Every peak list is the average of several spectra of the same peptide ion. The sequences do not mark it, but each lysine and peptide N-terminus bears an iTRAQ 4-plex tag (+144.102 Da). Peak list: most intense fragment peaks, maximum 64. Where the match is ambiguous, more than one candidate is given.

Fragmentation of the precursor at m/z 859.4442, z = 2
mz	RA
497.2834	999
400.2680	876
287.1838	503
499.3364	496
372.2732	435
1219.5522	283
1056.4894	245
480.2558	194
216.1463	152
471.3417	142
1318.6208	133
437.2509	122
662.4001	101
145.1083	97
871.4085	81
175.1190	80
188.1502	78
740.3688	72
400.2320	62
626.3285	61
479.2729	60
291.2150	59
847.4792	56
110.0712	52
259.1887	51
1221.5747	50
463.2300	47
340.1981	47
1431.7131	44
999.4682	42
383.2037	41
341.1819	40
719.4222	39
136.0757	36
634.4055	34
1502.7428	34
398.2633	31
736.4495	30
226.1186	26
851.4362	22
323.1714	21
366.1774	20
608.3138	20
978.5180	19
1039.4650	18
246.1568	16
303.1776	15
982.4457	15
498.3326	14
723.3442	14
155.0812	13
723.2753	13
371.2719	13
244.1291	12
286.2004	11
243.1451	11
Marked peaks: immonium Y at 136.0757, intact tag at 145.1083, int PG at 155.0812, y1 at 175.1190, a1 at 188.1502, b1 at 216.1463, int PGA at 226.1186, y2 at 246.1568, a2 at 259.1887, b2 at 287.1838, y3 at 303.1776, int PPGA at 323.1714, a3 at 372.2732, y4-NH3 at 383.2037, y4 at 400.2320, b3 at 400.2680, a4 at 471.3417, y5-NH3 at 480.2558, y5 at 497.2834, b4 at 499.3364, y6-H2O at 608.3138, y6 at 626.3285, a5 at 634.4055, b5 at 662.4001, b6 at 719.4222, y7-NH3 at 723.3442, y7 at 740.3688, b7 at 847.4792, y8 at 871.4085, b8 at 978.5180, y9-NH3 at 982.4457, y9 at 999.4682, y10-NH3 at 1039.4650, y10 at 1056.4894, y11 at 1219.5522, y13 at 1431.7131, y14 at 1502.7428
Best candidate: AALVYGQMNEPPGAR
P(correct): 99%
Modifications: only the fixed ones
Elemental formula: C72[13C]3H120N21[15N]O22S
Explained intensity: 87%
Cleavages seen: 14 of 14

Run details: The biological material was derived from Plasmodium falciparum. Acquired with HCD fragmentation.